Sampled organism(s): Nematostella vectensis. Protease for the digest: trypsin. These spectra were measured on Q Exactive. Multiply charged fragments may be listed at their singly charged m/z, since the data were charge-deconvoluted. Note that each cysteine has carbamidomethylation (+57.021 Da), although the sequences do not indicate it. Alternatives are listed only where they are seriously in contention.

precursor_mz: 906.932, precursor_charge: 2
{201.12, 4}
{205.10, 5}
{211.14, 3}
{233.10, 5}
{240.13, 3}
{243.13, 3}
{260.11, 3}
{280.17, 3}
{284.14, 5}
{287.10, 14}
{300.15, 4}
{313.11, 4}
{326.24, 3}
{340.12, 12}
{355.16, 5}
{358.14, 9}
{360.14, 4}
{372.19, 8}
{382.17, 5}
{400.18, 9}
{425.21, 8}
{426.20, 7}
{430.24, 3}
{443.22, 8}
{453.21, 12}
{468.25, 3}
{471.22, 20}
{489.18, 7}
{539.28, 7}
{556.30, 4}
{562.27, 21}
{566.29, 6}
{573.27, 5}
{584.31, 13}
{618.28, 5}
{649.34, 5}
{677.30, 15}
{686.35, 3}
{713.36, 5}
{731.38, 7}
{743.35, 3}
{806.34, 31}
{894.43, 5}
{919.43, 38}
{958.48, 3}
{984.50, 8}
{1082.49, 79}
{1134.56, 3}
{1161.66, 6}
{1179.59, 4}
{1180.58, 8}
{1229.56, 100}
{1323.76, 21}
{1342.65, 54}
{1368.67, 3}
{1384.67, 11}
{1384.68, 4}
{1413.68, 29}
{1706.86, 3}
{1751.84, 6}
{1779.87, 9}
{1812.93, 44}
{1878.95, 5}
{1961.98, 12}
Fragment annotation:
| m/z | ion |
|---|---|
| 562.27 | y4 |
| 677.30 | y5 |
| 806.34 | y6 |
| 919.43 | y7 |
| 1082.49 | y8 |
| 1229.56 | y9 |
| 1342.65 | y10 |
| 1413.68 | y11 |
| 287.10 | b4 |
| 400.18 | b5 |
| 471.22 | b6 |
| 584.31 | b7 |
| 731.38 | b8 |
| 894.43 | b9 |
| 382.17 | b5-H2O |
| 453.21 | b6-H2O |
| 566.29 | b7-H2O |
| 713.36 | b8-H2O |
| 372.19 | a5 |
| 443.22 | a6 |
| 243.13 | internal IE |
| 300.15 | internal DLA |
Peptide: GGGDLALFYIEDCNLR
Reliability: 99%
Runners-up: none in contention
Molecular formula: C79H121N21O26S
Bonds covered: 9 of 15
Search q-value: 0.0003
From protein: Ubiquinone biosynthesis protein (NEMVEDRAFT_v1g193777, A7SUS2)
Location: 128-143
Protein's organism: Nematostella vectensis